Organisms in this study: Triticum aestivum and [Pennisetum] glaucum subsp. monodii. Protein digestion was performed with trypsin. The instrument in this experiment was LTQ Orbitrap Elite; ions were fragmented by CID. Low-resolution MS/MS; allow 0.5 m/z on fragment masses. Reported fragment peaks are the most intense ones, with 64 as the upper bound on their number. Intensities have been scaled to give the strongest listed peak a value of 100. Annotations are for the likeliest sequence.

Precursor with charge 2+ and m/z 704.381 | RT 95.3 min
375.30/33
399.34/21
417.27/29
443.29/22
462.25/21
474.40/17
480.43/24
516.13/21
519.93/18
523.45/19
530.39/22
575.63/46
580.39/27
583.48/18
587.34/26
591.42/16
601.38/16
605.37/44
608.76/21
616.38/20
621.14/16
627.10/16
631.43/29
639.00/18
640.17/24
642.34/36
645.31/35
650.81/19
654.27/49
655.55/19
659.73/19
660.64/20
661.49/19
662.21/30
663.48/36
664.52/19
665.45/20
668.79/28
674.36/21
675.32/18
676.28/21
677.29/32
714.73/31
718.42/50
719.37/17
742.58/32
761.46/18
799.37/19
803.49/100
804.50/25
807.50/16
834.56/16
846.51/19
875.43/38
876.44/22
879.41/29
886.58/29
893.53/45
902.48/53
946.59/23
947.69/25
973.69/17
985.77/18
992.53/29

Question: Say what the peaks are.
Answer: y3 +SLR = 375.30, y4 +S = 462.25, y7 +LDL = 803.49, y8 +V = 902.48, y9 +A = 973.69, b6 = 605.37, b7 +L = 718.42, b9 +DL = 946.59, b4-H2O = 417.27, b6-H2O = 587.34, b7 isotope = 719.37, y7 isotope = 804.50

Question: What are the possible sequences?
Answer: AESFAVLDLSSLR
P(correct): 0.98
Other possibilities: none close

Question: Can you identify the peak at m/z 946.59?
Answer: Identity of m/z 946.59: b9 - the first 9 residues (AESFAVLDL), charge 1+.